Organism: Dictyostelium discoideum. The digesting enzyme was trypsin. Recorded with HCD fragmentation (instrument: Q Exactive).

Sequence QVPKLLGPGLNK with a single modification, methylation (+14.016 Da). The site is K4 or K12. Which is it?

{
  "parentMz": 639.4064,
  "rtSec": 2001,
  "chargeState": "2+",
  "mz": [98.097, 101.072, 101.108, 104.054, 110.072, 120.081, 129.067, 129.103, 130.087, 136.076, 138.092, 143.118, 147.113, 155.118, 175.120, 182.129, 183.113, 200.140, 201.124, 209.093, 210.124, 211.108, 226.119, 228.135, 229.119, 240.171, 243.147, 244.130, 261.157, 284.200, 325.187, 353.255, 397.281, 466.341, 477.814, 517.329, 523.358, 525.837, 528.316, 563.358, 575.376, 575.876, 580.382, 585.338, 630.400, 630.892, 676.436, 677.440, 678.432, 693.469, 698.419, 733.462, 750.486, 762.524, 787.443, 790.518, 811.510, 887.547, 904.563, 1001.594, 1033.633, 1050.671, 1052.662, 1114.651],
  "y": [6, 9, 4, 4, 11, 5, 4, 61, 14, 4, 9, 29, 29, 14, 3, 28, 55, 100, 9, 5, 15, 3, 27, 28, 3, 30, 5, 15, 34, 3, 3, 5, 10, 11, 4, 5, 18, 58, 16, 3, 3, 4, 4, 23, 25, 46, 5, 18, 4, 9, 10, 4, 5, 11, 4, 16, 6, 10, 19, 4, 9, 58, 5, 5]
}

The modification sits at K4, so the peptide is QVPK[Methyl]LLGPGLNK. For y1 at 147.113, y2 at 261.157 and y6 at 585.338, K4 gives a match and placement on K12 gives none.

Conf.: 90%
Peaks accounted for: 147.11 y1 | 261.16 y2 | 528.32 y5 | 585.34 y6 | 698.42 y7 | 811.51 y8 | 1050.67 y10 | 525.84 y10++ | 575.38 y11++ | 228.14 b2 | 325.19 b3 | 580.38 b5 | 693.47 b6 | 750.49 b7 | 904.56 b9 | 129.10 y1-H2O | 130.09 y1-NH3 | 243.15 y2-H2O | 244.13 y2-NH3 | 1033.63 y10-NH3 | 517.33 y10-NH3++ | 210.12 b2-H2O | 211.11 b2-NH3 | 563.36 b5-NH3 | 676.44 b6-NH3 | 733.46 b7-NH3 | 887.55 b9-NH3 | 1114.65 b11-NH3 | 101.07 a1 | 200.14 a2 | 630.40 parent-H2O++ | 630.89 parent-NH3++ | 240.17 int(PK[Methyl]) | 284.20 int(LLG) | 353.26 int(PK[Methyl]L) | 466.34 int(PK[Methyl]LL) | 101.11 immonium K | 575.88 y11++ M+1